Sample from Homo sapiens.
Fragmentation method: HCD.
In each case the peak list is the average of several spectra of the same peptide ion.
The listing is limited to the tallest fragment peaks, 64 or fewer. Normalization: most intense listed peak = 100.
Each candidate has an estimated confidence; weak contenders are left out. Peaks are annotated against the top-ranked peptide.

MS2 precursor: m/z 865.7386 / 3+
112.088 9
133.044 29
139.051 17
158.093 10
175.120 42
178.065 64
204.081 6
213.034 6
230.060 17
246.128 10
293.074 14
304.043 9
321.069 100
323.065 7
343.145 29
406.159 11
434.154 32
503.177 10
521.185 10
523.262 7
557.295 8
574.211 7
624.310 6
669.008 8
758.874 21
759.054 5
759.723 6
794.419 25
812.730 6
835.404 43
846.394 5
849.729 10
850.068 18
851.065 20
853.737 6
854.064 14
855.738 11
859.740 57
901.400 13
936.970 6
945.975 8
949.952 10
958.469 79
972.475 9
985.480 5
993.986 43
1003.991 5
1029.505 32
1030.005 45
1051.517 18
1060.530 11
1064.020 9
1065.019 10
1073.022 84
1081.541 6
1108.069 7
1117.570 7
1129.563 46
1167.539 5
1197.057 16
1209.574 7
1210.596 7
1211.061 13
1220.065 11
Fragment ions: 112.088 -> imm(R-NH3), 133.044 -> a1, 158.093 -> y1-NH3, 175.120 -> y1, 293.074 -> a2, 321.069 -> b2, 406.159 -> a3, 434.154 -> b3, 503.177 -> b4-H2O, 521.185 -> b4, 523.262 -> y5, 557.295 -> y10 2+, 574.211 -> b5-H2O, 624.310 -> y6, 758.874 -> y14 2+, 759.054 -> y21 3+, 794.419 -> y8, 859.740 -> p-H2O 3+, 901.400 -> b15 2+, 958.469 -> y17-NH3 2+, 993.986 -> y18-NH3 2+, 1029.505 -> y19-NH3 2+, 1030.005 -> y19-NH3 2+ iso1, 1073.022 -> y20-NH3 2+, 1081.541 -> y20 2+, 1129.563 -> y21-NH3 2+, 1167.539 -> b21 2+, 1209.574 -> y22-NH3 2+, 1211.061 -> b22 2+
Leading candidate: C(+57.02)C(+57.02)ISAAPYRGVSC(+57.02)YRGLTGFGSR (high)
Mods: carbamidomethylation on C1, carbamidomethylation on C2 and carbamidomethylation on C13 | Chemical formula: C109H171N35O33S3 | Calculated monoisotopic mass: 2594.1941 Da | Cleavages seen: 10 of 22 | Taxon: Homo sapiens